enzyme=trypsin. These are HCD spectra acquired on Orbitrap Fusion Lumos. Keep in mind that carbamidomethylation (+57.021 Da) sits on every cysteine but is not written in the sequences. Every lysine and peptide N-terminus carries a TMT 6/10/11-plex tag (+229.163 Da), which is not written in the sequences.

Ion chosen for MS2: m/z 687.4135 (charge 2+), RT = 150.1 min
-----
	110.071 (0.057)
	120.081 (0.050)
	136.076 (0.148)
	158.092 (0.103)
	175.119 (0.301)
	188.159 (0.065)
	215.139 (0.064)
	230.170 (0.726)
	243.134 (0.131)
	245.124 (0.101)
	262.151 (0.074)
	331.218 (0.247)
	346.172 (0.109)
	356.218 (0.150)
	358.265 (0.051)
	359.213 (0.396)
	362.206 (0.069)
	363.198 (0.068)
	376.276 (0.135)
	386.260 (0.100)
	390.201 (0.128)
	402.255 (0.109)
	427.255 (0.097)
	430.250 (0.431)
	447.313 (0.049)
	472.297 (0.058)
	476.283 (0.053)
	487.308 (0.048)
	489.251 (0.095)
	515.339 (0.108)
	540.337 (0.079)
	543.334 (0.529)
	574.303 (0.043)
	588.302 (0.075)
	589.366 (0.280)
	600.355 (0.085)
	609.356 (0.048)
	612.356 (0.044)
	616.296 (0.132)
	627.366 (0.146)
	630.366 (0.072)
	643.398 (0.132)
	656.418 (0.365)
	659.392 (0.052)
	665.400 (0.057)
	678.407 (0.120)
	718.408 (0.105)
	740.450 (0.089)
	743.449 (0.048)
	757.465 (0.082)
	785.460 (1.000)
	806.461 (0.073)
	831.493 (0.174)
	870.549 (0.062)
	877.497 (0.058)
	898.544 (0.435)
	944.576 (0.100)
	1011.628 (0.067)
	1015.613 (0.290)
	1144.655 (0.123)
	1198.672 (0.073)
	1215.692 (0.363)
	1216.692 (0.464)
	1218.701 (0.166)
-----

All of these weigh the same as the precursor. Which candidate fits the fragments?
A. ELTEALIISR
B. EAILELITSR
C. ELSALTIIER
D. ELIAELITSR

(B)
Matching the b and y ions to the spectrum gives 5 for A, 16 for B, 6 for C and 13 for D.

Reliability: 99%
What each peak is: 175.12: y1, 262.15: y2, 363.20: y3, 476.28: y4, 589.37: y5, 718.41: y6, 831.49: y7, 944.58: y8, 1015.61: y9, 359.21: b1, 430.25: b2, 543.33: b3, 656.42: b4, 785.46: b5, 898.54: b6, 1011.63: b7, 158.09: y1-NH3, 245.12: y2-NH3, 346.17: y3-NH3, 331.22: a1, 402.26: a2, 515.34: a3, 757.47: a5, 870.55: a6, 678.41: precursor-H2O²⁺, 215.14: internal IT, 243.13: internal LE, 356.22: internal ILE, 427.26: internal AILE, 230.17: intact tag